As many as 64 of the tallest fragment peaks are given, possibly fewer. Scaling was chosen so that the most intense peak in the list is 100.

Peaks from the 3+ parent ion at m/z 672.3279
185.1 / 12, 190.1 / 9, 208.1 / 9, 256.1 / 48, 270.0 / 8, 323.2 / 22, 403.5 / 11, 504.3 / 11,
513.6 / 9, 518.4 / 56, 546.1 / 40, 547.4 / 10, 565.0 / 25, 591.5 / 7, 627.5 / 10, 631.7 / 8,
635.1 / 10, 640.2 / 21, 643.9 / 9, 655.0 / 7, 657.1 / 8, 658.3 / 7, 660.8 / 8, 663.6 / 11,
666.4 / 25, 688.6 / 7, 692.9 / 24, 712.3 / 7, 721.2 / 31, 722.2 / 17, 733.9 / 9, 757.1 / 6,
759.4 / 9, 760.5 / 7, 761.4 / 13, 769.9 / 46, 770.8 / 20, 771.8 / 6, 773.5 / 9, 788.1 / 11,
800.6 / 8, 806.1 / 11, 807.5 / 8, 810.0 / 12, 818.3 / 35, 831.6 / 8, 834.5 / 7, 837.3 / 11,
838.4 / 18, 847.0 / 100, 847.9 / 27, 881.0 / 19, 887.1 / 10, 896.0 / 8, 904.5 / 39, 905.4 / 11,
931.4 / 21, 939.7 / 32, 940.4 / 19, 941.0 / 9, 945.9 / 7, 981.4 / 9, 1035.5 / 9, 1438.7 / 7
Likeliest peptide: K[+8.0142]ADGPPGPHDGGDR[+10.0083]PSAEAR[+10.0083]
Match probability: 0.99
Other candidates: none in contention
Mods: a heavy SILAC label on K1, a heavy SILAC label on R14 and a heavy SILAC label on R20 | Molecular formula: C63[13C]18H127N19[15N]10O30 | Precursor mass error: +0.4 ppm | Cleavages seen: 11 of 19 | From protein: TBC1 domain family member 10B (TBC1D10B, Q4KMP7) | Location: 784-803
What each peak is:
847.0,y17^2
518.4,y10^2
256.1,y2
769.9,y15^2
546.1,y16^3
904.5,y18^2
818.3,y16^2
939.7,y19^2
721.2,y14^2
666.4,prec-H2O^3
565.0,y17^3
692.9,y13^2
323.2,b3
640.2,y6
931.4,y19-NH3^2 or y19-H2O^2
185.1,y1
208.1,b2
1035.5,y10
513.6,y15^3
190.1,b2-H2O
712.3,y14-H2O^2
688.6,b14^2

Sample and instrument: The sample material stems from Homo sapiens. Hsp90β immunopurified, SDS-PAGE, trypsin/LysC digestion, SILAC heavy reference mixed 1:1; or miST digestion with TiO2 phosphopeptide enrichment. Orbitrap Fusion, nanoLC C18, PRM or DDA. Run on Orbitrap Fusion. Expect fragment mass errors of up to 0.5 m/z.